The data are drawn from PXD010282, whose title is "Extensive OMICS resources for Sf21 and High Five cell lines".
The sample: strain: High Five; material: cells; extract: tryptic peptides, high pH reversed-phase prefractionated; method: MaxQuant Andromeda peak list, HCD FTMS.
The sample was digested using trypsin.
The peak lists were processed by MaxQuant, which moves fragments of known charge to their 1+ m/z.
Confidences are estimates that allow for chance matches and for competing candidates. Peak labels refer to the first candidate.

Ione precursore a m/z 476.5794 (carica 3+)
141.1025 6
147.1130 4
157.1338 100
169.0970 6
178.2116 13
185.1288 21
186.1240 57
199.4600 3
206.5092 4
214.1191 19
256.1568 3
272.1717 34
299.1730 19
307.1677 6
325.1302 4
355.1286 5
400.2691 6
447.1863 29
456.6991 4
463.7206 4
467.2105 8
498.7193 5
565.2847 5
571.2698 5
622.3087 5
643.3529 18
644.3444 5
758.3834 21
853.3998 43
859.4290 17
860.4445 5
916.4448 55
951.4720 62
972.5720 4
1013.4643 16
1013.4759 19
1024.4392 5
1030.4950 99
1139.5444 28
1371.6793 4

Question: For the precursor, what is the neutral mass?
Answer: A neutral mass of 1426.716 Da follows from (m/z − 1.00728) × 3.

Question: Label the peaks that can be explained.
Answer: a2 157.1338, b2 185.1288, internal NV-CO 186.1240, internal NV 214.1191, y4-H2O++ 256.1568, y2 272.1717, b3 299.1730, y3 400.2691, y10++ 565.2847, y11++ 622.3087, y5 643.3529, y6 758.3834, y7 859.4290, y8 916.4448, y9-NH3 1013.4643, y9 1030.4950, b11-NH3 1139.5444

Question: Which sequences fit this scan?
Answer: {"AINVNGTDNEKPR": "99%"}